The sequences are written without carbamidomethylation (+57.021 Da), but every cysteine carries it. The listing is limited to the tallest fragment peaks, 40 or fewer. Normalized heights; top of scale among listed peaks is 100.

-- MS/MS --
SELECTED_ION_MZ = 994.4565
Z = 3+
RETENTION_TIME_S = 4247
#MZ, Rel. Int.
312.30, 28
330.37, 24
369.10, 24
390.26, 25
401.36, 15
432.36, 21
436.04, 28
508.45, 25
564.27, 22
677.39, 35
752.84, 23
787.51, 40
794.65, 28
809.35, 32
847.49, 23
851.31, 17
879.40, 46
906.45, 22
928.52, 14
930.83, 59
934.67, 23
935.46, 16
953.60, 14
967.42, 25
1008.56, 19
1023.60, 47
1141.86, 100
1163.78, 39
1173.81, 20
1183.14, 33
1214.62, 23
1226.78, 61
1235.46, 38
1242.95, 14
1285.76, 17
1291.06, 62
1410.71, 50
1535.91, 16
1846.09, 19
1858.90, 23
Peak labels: {"b3-H2O": 312.30, "b3": 330.37, "y6²⁺": 369.10, "b4": 401.36, "y15²⁺": 787.51, "b15-H2O²⁺": 847.49, "b8": 906.45, "y9": 967.42, "y11": 1141.86, "b10-NH3": 1173.81, "y22²⁺": 1226.78, "y23²⁺": 1291.06}
Call: [Acetyl]-ASEAEKTFQRFAVFGESSSSGTEMNNK, fairly confident
Mods: acetylation on the N-terminus
Theoretical neutral mass: 2980.3509 Da
Precursor mass error: -1.1 ppm
Backbone bonds with an ion: 8 of 26
Protein match: Tubulin polymerization promoting protein family member 2 (TPPP2, A0A8D0QLY7)
Position in protein: 2-28
Organism: Sus scrofa
Measured neutral mass: 2980.348 Da
Stretches of unproven order: A1-E3, K6-F8, Q9-A12, V13-E16, S19-G21, T22-K27

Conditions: Sample source (organism): Sus scrofa domesticus. Conditions of this sample: strain: Pietrain; material: epididymal spermatozoa; health: mature fertile; fraction: gel band 16; extract: SDS extraction, SDS-PAGE in-gel tryptic digest. Protease: trypsin. The mass spectrometer used was LTQ Orbitrap Velos, with CID as the fragmentation method. Fragment masses are of low resolution, good to about 0.5 m/z.